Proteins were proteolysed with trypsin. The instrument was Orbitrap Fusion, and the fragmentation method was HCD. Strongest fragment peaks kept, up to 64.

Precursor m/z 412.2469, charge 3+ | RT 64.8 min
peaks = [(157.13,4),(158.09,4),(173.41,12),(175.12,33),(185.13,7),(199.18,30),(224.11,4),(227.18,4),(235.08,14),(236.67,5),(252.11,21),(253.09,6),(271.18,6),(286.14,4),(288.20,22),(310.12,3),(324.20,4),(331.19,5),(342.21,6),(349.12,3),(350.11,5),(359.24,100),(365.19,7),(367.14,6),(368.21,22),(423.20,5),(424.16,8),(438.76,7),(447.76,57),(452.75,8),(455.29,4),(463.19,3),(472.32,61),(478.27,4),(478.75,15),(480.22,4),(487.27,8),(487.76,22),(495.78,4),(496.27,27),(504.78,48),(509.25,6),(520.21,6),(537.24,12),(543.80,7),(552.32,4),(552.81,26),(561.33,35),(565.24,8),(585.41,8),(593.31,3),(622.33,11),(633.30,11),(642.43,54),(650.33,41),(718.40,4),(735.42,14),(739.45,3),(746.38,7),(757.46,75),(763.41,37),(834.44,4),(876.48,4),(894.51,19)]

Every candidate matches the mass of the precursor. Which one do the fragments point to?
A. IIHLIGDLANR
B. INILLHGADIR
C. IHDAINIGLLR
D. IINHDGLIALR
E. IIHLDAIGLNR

Candidate D. b and y ions matched in the spectrum: 4 for A, 5 for B, 4 for C, 17 for D and 4 for E.

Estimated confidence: confident, 99%
Fragment matches:
157.13  internal IA-CO
158.09  y_1-NH3
175.12  y_1
185.13  internal IA
199.18  a_2
224.11  internal NH-CO
227.18  b_2
236.67  y_4²⁺
252.11  internal NH
253.09  internal HD
271.18  y_2-NH3
286.14  internal DGL
288.20  y_2
310.12  internal HDG
342.21  y_3-NH3
359.24  y_3
365.19  internal INH
367.14  internal NHD
423.20  internal HDGL
424.16  internal NHDG
447.76  y_8²⁺
455.29  y_4-NH3
472.32  y_4
478.27  b_4
480.22  internal INHD
495.78  y_9-H2O²⁺
496.27  y_9-NH3²⁺
504.78  y_9²⁺
552.32  y_10-H2O²⁺
552.81  y_10-NH3²⁺
561.33  y_10²⁺
585.41  y_5
593.31  b_5
622.33  a_6
633.30  b_6-NH3
642.43  y_6
650.33  b_6
735.42  a_7
739.45  y_7-H2O
746.38  b_7-NH3
757.46  y_7
763.41  b_7
894.51  y_8